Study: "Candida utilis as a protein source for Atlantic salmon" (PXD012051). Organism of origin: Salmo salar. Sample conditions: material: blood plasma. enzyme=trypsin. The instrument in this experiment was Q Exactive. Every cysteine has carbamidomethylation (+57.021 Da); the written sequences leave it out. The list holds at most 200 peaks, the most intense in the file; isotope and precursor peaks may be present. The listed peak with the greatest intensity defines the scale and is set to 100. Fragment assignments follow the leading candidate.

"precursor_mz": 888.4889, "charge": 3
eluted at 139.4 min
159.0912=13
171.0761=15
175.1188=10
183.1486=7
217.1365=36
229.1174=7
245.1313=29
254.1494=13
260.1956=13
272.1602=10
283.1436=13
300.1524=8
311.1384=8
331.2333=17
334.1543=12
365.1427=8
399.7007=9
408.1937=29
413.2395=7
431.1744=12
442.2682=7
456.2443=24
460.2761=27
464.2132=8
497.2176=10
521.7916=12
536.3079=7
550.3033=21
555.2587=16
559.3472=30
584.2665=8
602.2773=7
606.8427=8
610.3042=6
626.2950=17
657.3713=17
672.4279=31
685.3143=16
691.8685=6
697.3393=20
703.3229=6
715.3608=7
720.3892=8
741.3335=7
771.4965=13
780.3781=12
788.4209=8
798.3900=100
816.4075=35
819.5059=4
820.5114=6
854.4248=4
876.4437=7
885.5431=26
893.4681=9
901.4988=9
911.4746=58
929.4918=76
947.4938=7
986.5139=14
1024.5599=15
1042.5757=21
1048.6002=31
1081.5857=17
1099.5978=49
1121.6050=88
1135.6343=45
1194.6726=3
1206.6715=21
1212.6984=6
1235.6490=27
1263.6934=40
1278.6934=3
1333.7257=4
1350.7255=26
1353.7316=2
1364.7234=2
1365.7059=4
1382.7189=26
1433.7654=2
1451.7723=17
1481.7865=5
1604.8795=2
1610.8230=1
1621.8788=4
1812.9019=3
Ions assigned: 260.1956 y2+ +LK, 331.2333 y3+ +A, 460.2761 y4+ +E, 559.3472 y5+ +V, 672.4279 y6+ +I, 771.4965 y7+ +V, 885.5431 y8+ +N, 1048.6002 y9+ +Y, 1135.6343 y10+ +S, 1206.6715 y11+ +A, 1263.6934 y12+ +G, 1350.7255 y13+ +S, 1451.7723 y14+ +T, 1621.8788 y16+ +GL, 456.2443 b5+, 715.3608 b8+ +TSA, 816.4075 b9+ +T, 929.4918 b10+ +L, 1042.5757 b11+ +I, 1099.5978 b12+ +G, 442.2682 y4-H2O+, 1433.7654 y14-H2O+, 911.4746 b10-H2O+, 1024.5599 b11-H2O+, 1081.5857 b12-H2O+, 1194.6726 b13-H2O+, 183.1486 a2+, 901.4988 a10+, 229.1174 int VE, 254.1494 int GLT-H2O, 272.1602 int GLT, 300.1524 int VEA, 365.1427 int SYN, 413.2395 int IVEA, 464.2132 int SYNV
Matches: {"LPGTSTSATLIGLTSGASYNVIVEALK": "very likely, 95%"}
PTMs: none | Chemical formula: C118H199N29O40 | Calculated monoisotopic mass: 2662.4429 Da | Intensity explained: 50% | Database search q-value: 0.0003 | Neutral mass: 2662.445 Da
Apparently also in the isolation window: MLYFWISDEVFNPLITAAHQDR/3 at m/z 889.44, with 175.1188 y1+, 245.1313 b2+, 408.1937 b3+, 555.2587 b4+, 626.2950 y5+, 697.3393 y6+, 798.3900 y7+, 854.4248 b6+, 1121.6050 y10+, 1235.6490 y11+, 1382.7189 y12+, 1481.7865 y13+, 1610.8230 y14+